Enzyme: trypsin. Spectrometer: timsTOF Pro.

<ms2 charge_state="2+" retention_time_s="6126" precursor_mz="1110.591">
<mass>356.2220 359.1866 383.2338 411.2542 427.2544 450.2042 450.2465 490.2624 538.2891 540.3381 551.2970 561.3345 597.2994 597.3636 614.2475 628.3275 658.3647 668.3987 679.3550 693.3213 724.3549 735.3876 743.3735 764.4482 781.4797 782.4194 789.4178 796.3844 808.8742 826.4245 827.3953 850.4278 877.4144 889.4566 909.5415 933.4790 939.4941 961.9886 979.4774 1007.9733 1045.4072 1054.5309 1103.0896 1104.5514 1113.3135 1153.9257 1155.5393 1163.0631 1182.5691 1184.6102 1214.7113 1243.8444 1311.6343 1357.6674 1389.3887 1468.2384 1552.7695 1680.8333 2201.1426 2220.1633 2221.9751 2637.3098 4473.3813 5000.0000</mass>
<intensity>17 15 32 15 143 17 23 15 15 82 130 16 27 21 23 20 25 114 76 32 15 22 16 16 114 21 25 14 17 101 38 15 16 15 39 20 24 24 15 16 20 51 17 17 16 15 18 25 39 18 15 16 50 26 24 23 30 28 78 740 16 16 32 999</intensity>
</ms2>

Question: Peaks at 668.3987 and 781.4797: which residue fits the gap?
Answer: The match is leucine or isoleucine (L/I): gap 113.0810, residue mass 113.0841.

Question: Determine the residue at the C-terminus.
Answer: Arginine [R].

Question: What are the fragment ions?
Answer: y3 +FQR (450.25), y4 +T (551.30), y5 +Q (679.36), y6 +F (826.42), y7 +L (939.49), y8 +D (1054.53), y10 +QE (1311.63), y12 +LQ (1552.77), y13 +Q (1680.83), y15(2+) +EL (961.99), b4 (427.25), b5 +L (540.34), b6 +Q (668.40), b7 +L (781.48), b8 +Q (909.54), b7-NH3 (764.45), p (2220.16)

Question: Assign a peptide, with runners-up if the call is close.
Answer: ALLELQLQQEDLFQTFQR
Estimated probability: 0.99
Alternatives: -

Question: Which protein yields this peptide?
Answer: Tr-type G domain-containing protein (EDS130_LOCUS27413, A0A814ZBF2, Adineta ricciae), residues 165 to 182; it is shared, with other genes numbering 12.